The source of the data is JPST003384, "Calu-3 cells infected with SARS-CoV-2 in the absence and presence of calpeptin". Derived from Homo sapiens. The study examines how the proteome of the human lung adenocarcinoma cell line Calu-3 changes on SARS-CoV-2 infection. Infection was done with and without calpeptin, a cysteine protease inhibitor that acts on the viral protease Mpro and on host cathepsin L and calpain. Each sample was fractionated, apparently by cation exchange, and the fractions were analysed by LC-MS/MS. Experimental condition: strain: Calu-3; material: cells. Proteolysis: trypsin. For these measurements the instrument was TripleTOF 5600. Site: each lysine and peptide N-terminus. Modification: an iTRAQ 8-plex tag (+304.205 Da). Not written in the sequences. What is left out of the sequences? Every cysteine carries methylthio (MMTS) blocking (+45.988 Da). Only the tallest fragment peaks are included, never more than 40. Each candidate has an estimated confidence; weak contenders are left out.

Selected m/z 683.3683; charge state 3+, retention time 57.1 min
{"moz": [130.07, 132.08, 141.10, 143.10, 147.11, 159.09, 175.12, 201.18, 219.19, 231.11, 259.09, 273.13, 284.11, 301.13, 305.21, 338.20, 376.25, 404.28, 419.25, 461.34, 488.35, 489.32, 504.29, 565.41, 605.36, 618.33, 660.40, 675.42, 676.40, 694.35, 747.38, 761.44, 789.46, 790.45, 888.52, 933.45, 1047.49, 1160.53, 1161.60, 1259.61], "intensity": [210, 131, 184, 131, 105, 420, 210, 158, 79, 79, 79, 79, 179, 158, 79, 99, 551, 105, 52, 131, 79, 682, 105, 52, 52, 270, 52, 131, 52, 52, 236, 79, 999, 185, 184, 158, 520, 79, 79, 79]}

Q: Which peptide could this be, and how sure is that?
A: AIWNVINWENVTER, secure

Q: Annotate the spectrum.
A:
159.09,Imm-W
175.12,y1
301.13,int(WN)
376.25,b1
461.34,a2
504.29,y4
618.33,y5
675.42,b3
747.38,y6
789.46,b4
888.52,b5
933.45,y7
1047.49,y8

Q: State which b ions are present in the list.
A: b1, b3, b4 and b5.

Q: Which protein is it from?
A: Superoxide dismutase [Mn], mitochondrial (SOD2, P04179), residues 203 to 216.

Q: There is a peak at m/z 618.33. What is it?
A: m/z 618.33 is identified as y5, representing the last 5 residues (NVTER), charge 1+.